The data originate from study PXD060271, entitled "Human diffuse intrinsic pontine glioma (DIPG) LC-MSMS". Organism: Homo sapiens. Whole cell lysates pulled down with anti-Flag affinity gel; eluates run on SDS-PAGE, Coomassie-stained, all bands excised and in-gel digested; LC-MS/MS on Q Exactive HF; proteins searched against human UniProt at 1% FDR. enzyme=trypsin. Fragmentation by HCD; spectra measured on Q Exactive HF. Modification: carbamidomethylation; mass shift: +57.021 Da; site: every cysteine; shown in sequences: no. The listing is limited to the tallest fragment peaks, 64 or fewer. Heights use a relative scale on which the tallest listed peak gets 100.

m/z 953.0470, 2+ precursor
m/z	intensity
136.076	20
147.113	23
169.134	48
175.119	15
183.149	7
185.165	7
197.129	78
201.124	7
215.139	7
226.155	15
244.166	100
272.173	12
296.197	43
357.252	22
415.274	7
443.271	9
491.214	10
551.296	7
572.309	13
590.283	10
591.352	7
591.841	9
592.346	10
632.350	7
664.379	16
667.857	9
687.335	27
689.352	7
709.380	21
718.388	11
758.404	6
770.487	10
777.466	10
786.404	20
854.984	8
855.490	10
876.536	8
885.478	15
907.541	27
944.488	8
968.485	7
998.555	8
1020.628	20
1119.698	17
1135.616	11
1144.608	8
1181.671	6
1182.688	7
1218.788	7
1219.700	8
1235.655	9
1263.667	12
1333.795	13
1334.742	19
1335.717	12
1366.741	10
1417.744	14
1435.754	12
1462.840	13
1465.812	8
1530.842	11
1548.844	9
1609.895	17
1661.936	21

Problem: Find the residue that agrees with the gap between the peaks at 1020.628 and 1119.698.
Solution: Gap of 99.070 observed, consistent with residue mass 99.068 for valine (V).

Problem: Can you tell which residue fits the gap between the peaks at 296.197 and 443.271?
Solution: The observed gap, 147.074, agrees with the residue mass of phenylalanine (F), 147.068.

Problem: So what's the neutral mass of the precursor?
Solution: 1904.079 Da, i.e. (m/z − 1.00728) × 2.

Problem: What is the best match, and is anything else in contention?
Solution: PVVFEDVVLHQATILPK
Assignment confidence: 99%
Could also be: nothing close

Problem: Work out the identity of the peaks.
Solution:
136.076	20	n/a
147.113	23	y1
169.134	48	a2
175.119	15	n/a
183.149	7	n/a
185.165	7	n/a
197.129	78	b2
201.124	7	n/a
215.139	7	TI internal
226.155	15	y2-H2O
244.166	100	y2
272.173	12	n/a
296.197	43	b3
357.252	22	y3
415.274	7	a4
443.271	9	b4
491.214	10	VFED internal
551.296	7	n/a
572.309	13	b5
590.283	10	n/a
591.352	7	n/a
591.841	9	n/a
592.346	10	n/a
632.350	7	b11++
664.379	16	n/a
667.857	9	b12++
687.335	27	b6
689.352	7	n/a
709.380	21	b13-H2O++
718.388	11	b13++
758.404	6	a7
770.487	10	y7
777.466	10	n/a
786.404	20	b7
854.984	8	y15++
855.490	10	y15++ M+1
876.536	8	n/a
885.478	15	b8
907.541	27	y8
944.488	8	n/a
968.485	7	n/a
998.555	8	b9
1020.628	20	y9
1119.698	17	y10
1135.616	11	b10
1144.608	8	n/a
1181.671	6	n/a
1182.688	7	n/a
1218.788	7	n/a
1219.700	8	n/a
1235.655	9	n/a
1263.667	12	b11
1333.795	13	y12
1334.742	19	n/a
1335.717	12	n/a
1366.741	10	n/a
1417.744	14	b13-H2O
1435.754	12	b13
1462.840	13	y13
1465.812	8	n/a
1530.842	11	b14-H2O
1548.844	9	b14
1609.895	17	y14
1661.936	21	b15

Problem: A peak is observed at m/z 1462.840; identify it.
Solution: m/z 1462.840 is assigned as y13, that is, the last 13 residues (EDVVLHQATILPK), charge 1+.